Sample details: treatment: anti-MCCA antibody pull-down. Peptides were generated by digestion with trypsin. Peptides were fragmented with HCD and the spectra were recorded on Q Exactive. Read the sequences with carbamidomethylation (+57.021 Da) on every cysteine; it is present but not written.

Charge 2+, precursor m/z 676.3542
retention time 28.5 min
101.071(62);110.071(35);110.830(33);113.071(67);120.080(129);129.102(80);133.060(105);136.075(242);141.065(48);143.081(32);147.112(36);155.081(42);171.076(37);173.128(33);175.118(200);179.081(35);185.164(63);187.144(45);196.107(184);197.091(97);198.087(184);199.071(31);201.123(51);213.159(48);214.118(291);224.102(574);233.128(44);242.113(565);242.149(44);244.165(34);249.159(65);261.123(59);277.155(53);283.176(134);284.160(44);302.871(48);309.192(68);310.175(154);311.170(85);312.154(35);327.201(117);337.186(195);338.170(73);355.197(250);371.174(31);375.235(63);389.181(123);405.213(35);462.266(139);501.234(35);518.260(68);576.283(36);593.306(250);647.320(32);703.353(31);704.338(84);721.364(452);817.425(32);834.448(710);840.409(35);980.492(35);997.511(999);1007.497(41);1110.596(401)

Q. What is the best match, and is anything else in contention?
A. (+26)-NTLYLQMSSLR, 85%

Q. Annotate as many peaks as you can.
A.
  175.118 y(1)
  375.235 y(3)
  462.266 y(4)
  593.306 y(5)
  721.364 y(6)
  834.448 y(7)
  997.511 y(8)
  1110.596 y(9)
  141.065 b(1)
  242.113 b(2)
  355.197 b(3)
  518.260 b(4)
  576.283 y(5)-NH3
  703.353 y(6)-H2O
  704.338 y(6)-NH3
  817.425 y(7)-NH3
  980.492 y(8)-NH3
  224.102 b(2)-H2O
  337.186 b(3)-H2O
  338.170 b(3)-NH3
  501.234 b(4)-NH3
  113.071 a(1)
  214.118 a(2)
  327.201 a(3)
  173.128 SL-CO internal
  201.123 SL internal
  242.149 LQ internal
  249.159 LY-CO internal
  277.155 LY internal
  405.213 YLQ internal
  101.071 immonium Q
  136.075 immonium Y